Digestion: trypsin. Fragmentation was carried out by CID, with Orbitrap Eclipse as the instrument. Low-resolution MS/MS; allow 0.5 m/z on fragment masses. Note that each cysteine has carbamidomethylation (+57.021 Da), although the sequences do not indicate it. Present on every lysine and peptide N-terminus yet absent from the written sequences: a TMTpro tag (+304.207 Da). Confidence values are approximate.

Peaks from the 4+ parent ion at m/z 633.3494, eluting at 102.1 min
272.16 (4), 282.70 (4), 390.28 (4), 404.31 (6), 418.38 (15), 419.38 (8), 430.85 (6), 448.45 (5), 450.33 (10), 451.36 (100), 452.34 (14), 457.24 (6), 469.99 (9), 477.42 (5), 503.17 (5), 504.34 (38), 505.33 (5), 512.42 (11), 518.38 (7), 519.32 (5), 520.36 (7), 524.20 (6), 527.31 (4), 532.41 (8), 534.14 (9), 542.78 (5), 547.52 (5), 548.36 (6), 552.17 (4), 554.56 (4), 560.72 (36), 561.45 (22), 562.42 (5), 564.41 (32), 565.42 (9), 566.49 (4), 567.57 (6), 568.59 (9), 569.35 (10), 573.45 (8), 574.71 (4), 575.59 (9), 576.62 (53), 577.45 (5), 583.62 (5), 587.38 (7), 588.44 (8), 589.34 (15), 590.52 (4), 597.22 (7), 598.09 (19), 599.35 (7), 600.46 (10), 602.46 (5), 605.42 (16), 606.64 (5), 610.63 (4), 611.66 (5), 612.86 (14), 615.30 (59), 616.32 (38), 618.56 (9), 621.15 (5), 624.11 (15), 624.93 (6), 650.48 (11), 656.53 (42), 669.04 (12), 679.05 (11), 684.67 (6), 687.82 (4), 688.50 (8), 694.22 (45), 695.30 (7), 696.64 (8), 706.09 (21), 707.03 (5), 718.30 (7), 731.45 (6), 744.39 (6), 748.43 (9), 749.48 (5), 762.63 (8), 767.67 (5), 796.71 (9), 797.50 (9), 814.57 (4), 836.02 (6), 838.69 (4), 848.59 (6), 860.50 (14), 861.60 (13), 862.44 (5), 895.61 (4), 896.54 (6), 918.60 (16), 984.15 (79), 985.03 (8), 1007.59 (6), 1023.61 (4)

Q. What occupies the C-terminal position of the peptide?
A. Lysine (K).

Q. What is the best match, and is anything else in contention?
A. AELLEFLESQQENMIK
Chance of being right: 0.99

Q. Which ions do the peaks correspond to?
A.
451.36: y1+
452.34: y1+ isotope
469.99: y5++
504.34: b6++
564.41: y2+
565.42: y2+ isotope
598.09: y7++
600.46: b3-H2O+
618.56: b3+
669.04: b9++
706.09: y9++
731.45: b4+
762.63: y10++
860.50: b5+
918.60: b13++
984.15: b14++
1007.59: b6+

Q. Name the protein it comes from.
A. DnaJ homolog subfamily C member 13 (DNAJC13, O75165), residues 1650 to 1665.